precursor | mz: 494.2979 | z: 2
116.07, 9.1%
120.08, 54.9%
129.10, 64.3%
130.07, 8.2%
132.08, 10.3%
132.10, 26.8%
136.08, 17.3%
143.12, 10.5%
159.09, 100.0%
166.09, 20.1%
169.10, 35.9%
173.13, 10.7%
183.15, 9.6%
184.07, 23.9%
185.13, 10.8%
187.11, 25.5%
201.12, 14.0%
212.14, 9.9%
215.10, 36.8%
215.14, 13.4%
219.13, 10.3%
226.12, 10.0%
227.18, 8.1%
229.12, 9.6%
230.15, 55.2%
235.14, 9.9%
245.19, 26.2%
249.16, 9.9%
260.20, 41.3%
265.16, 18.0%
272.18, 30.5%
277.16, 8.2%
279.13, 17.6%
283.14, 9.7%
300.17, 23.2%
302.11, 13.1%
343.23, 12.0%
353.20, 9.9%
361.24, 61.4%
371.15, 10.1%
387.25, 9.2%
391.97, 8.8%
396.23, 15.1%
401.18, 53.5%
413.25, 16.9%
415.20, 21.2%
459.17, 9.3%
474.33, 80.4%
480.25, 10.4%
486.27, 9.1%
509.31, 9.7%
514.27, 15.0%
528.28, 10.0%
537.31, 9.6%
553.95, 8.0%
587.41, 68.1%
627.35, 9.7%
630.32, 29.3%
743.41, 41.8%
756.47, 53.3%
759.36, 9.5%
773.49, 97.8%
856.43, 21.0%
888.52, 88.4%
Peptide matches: {"VDWLITKL": 0.99}
Modified residues: none; Formula: C48H78N10O12; Theoretical neutral mass: 986.5801 Da; Share of listed intensity explained: 61%; Backbone bonds with an ion: 7 of 7; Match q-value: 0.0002
Fragment annotation:
159.09  imm(W)
773.49  y6
888.52  y7
474.33  y4
587.41  y5
361.24  y3
230.15  int(TK)
401.18  b3
756.47  y6-NH3
260.20  y2
215.10  b2
272.18  int(WL-CO)
132.10  y1
187.11  a2
300.17  int(WL)
415.20  int(DWL)
413.25  int(WLI)
514.27  b4
215.14  int(IT)
302.11  int(DW)
343.23  y3-H2O
528.28  int(DWLI)
212.14  int(TK-H2O)
627.35  b5
387.25  y6++
486.27  a4
227.18  int(LI)

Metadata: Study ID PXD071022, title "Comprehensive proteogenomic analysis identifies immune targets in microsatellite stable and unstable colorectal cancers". Sample: Homo sapiens. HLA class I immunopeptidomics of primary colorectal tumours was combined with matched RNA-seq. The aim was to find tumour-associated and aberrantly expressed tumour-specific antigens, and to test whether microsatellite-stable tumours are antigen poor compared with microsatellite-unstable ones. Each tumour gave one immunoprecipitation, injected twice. Experimental condition: material: primary tumor tissue (large intestine); clinical group: colorectal adenocarcinoma; extract: HLA class I peptides (W6/32 immunoprecipitation). No digest: the peptides were measured without adding a protease. These spectra were measured on Orbitrap Ascend.